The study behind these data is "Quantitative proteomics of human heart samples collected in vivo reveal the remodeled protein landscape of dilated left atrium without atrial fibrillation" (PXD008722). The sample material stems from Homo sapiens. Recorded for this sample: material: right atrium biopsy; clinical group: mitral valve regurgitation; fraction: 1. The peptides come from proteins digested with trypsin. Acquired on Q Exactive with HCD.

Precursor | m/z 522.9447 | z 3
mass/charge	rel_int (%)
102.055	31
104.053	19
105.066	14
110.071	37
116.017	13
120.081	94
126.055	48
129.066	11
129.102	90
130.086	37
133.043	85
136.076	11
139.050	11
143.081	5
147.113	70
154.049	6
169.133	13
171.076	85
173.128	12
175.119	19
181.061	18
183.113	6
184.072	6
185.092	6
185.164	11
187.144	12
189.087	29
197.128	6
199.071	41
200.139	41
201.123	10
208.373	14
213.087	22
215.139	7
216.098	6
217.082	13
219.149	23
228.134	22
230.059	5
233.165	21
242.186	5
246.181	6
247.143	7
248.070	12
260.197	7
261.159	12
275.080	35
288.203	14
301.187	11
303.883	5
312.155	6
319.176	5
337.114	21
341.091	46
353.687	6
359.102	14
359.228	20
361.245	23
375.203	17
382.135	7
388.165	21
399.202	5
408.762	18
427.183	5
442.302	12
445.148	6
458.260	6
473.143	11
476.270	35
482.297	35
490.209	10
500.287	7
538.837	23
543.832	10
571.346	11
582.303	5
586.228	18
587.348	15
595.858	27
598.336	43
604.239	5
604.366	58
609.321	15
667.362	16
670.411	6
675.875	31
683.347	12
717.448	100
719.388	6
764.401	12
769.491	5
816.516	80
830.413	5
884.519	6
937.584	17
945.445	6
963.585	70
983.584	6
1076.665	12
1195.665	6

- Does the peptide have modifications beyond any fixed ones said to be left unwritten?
  Yes. Mods: carbamidomethylation on C3.

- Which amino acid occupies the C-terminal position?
  Lysine, K.

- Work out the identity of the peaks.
  y1 +K (147.113); y2 +L (260.197); y3 +T (361.245); y4 +D (476.270); y5 +K (604.366); y6 +L (717.448); y6++ (359.228); y7 +V (816.516); y7++ (408.762); y8 +F (963.585); y8++ (482.297); y9 +L (1076.665); y9++ (538.837); y10++ +N (595.858); y11++ +C[+57.0215] (675.875); y12++ +S (719.388); b2 +ES (217.082); b5 +C[+57.0215]NL (604.239); y1-H2O (129.102); y1-NH3 (130.086); y2-H2O (242.186); y4-H2O (458.260); y11-NH3++ (667.362); b2-H2O (199.071); b3-H2O (359.102); b4-H2O (473.143); b5-H2O (586.228); b8-H2O (945.445); a1 (102.055); a2 (189.087); int TL-CO (187.144); int TL-H2O (197.128); int NL-CO (200.139); int TL (215.139); int FV-CO (219.149); int NL (228.134); int SC[+57.0215]-H2O (230.059); int LF-CO (233.165); int FV (247.143); int SC[+57.0215] (248.070); int LF (261.159); int C[+57.0215]N (275.080); int NLF (375.203); int C[+57.0215]NL (388.165); Imm-F (120.081); Imm-C(cam) (133.043)

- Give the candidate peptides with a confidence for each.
  ESC[+57.0215]NLFVLKDTLK 0.99

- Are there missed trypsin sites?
  After K9; 1 in total.